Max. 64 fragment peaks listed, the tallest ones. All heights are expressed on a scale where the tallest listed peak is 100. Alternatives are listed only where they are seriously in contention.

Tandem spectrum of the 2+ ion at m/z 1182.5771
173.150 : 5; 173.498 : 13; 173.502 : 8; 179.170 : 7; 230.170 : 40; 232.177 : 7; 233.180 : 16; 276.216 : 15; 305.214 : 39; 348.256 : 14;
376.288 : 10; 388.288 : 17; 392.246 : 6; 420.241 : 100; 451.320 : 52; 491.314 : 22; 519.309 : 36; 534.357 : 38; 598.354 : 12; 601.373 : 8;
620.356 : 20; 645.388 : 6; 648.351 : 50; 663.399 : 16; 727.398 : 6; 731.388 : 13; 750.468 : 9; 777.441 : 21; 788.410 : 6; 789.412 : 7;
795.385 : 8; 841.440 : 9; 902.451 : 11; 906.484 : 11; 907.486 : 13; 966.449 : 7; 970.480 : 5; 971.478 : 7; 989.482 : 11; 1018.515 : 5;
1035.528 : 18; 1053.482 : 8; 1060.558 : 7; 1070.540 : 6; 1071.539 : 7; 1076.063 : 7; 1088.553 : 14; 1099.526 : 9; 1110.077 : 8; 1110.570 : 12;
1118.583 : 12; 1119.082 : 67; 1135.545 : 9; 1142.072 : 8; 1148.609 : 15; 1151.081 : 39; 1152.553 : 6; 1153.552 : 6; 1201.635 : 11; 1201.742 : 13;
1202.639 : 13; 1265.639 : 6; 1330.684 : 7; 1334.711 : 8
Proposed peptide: [TMTpro]-DVEM[Oxidation]GNSVIEENEM[Oxidation]K[TMTpro], probability 99%
Formula: C85[13C]14H164N20[15N]4O37S2; Monoisotopic mass: 2363.1482 Da; Mass error: -3.6 ppm; Explained intensity: 61%; Cleavages seen: 13 of 14; From protein: Excitatory amino acid transporter 1 (Slc1a3, P24942); Organism: Rattus norvegicus; Precursor neutral mass: 2363.140 Da; Residues whose order the peaks leave open: G5-N6
What each peak is:
tag ion	305.214
a1+	392.246
b1+	420.241
y1+	451.320
a2+	491.314
b2+	519.309
y2-CH4SO+	534.357
y2+	598.354
a3+	620.356
b3+	648.351
y3-CH4SO+	663.399
y3+	727.398
b4-CH4SO+	731.388
y4-CH4SO+	777.441
b5-CH4SO+	788.410
b4+	795.385
y4+	841.440
b6-CH4SO+	902.451
y5-CH4SO+	906.484
b6+	966.449
y5+	970.480
b7-CH4SO+	989.482
y6-CH4SO+	1035.528
b7+	1053.482
b8-CH4SO+	1088.553
y6+	1099.526
y7-CH4SO+	1148.609
b8+	1152.553
b8+ isotope	1153.552
b9-CH4SO+	1201.635
b9-CH4SO+ isotope	1202.639
b9+	1265.639
b10-CH4SO+	1330.684
y9-CH4SO+	1334.711

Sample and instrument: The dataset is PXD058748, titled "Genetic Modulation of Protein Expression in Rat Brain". Source species: Rattus norvegicus. Sample details: material: whole brain. The proteins had been digested by trypsin. For these measurements the instrument was Orbitrap Fusion and fragmentation was done by HCD.